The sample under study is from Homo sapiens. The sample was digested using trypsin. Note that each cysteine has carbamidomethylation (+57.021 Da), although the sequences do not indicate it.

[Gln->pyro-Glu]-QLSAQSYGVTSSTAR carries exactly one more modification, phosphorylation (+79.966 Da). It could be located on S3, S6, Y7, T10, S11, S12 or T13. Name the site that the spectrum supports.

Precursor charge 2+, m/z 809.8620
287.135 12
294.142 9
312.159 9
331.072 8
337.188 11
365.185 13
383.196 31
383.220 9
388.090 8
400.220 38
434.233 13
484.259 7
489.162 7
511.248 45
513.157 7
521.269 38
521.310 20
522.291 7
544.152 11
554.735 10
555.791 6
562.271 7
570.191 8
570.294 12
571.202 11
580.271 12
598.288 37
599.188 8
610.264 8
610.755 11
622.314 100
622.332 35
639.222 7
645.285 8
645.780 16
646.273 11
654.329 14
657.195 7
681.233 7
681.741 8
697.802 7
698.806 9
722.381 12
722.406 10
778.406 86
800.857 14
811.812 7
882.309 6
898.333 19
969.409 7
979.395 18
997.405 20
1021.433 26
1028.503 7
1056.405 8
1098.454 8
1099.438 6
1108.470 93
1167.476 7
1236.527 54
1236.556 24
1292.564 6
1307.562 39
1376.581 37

The site is Y7, that is, [Gln->pyro-Glu]-QLSAQSY[Phospho]GVTSSTAR. Modification at Y7 explains b6 at 598.288 and y9 at 1021.433; modification at S6 does not. Checked against y6 at 622.314, y8 at 778.406 and b9 at 997.405: Y7 fits, no fit for T10. Placement on Y7 fits b5 at 511.248, y10 at 1108.470 and y11 at 1236.527; placement on S3 does not.

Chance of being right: 0.99
Marked peaks: 434.233 [y4]; 521.269 [y5]; 622.314 [y6]; 778.406 [y8]; 1021.433 [y9]; 1108.470 [y10]; 554.735 [y10^2+]; 1236.527 [y11]; 1307.562 [y12]; 697.802 [y13^2+]; 312.159 [b3]; 383.196 [b4]; 511.248 [b5]; 598.288 [b6]; 898.333 [b8]; 997.405 [b9]; 1098.454 [b10]; 610.264 [y11-NH3^2+]; 645.285 [y12-H2O^2+]; 645.780 [y12-NH3^2+]; 1376.581 [y13-H2O]; 294.142 [b3-H2O]; 365.185 [b4-H2O]; 580.271 [b6-H2O]; 979.395 [b9-H2O]; 1167.476 [b11-H2O]; 969.409 [a9]; 800.857 [parent-H2O^2+]; 287.135 [int SAQ]; 331.072 [int SY[Phospho]]; 388.090 [int SY[Phospho]G]; 400.220 [int LSAQ]